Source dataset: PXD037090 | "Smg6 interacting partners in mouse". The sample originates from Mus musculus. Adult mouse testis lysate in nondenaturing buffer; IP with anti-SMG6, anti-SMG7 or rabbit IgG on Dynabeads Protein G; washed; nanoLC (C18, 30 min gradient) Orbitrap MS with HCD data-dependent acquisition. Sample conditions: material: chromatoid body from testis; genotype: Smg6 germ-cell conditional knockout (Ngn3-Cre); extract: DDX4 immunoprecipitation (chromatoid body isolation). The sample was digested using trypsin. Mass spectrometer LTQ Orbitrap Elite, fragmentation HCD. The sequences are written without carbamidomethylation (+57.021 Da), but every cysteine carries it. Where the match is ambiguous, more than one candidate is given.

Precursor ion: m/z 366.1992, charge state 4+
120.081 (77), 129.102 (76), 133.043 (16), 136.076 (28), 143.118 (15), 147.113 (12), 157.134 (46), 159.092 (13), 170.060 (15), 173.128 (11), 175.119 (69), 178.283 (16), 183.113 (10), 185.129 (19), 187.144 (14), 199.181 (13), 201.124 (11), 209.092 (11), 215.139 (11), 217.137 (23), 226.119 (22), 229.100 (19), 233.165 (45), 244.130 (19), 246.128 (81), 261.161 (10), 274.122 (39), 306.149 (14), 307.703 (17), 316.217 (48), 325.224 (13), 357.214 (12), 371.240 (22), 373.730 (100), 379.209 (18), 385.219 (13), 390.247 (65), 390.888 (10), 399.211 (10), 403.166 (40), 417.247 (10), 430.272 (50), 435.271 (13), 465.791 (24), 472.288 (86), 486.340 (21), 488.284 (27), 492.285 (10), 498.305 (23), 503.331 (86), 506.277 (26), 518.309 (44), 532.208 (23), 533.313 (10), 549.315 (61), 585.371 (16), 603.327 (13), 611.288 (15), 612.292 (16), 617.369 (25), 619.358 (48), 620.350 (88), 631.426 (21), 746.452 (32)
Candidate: CIEEAIDKLSKR
ID confidence: 99%
Modifications: only the fixed ones
Theoretical neutral mass: 1460.7657 Da
Precursor error: +1.4 ppm
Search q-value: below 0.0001
Residues the ladder does not order: C1-I2, S10-K11
Peak identities:
* 133.043 = a1
* 175.119 = y1
* 246.128 = a2
* 274.122 = b2
* 307.703 = y5-NH3^2
* 316.217 = y5^2
* 357.214 = internal IDK
* 373.730 = y6^2
* 390.247 = y3
* 403.166 = b3
* 430.272 = y7^2
* 465.791 = y8^2
* 503.331 = y4
* 532.208 = b4
* 631.426 = y5
* 746.452 = y6